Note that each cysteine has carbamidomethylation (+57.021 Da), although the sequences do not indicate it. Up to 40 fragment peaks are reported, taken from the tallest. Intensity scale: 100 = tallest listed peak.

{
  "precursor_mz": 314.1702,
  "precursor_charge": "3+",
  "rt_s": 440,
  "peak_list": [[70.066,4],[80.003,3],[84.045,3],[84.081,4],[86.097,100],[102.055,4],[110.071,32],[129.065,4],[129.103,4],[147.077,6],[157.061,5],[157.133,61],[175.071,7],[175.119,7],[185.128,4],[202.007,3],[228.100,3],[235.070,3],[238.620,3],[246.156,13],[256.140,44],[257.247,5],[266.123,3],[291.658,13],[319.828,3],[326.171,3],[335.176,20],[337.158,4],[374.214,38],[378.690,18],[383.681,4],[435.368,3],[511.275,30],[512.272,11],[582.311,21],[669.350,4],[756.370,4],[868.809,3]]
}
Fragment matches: y1 +R (175.119), y2 +A (246.156), y3 +Q (374.214), y4 +H (511.275), y4 2+ (256.140), y5 +A (582.311), y5 2+ (291.658), y6 +S (669.350), y6 2+ (335.176), y7 +S (756.370), y7 2+ (378.690), b2 +AL (185.128), y6-H2O 2+ (326.171), a2 (157.133), int. SS-CO (147.077), int. SS-H2O (157.061), int. SS (175.071), int. HQ (266.123), Q-NH3 immonium (84.045), L/I immonium (86.097), H immonium (110.071)
Peptide: ALSSAHQAR (prob. 99%)
Mods: none | Formula: C38H65N15O13 | Calculated mass: 939.4886 Da | Mass error: +0.2 ppm | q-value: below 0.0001

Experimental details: The material is from Mytilus edulis. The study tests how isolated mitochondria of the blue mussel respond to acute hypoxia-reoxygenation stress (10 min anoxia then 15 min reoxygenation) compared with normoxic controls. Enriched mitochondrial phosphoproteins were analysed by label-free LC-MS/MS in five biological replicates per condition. Experimental condition: material: digestive gland mitochondria; extract: phosphoprotein enrichment; treatment: hypoxia-reoxygenation (10 min anoxia, 15 min reoxygenation). The digest was prepared with trypsin. The experiment used Q Exactive as its mass spectrometer.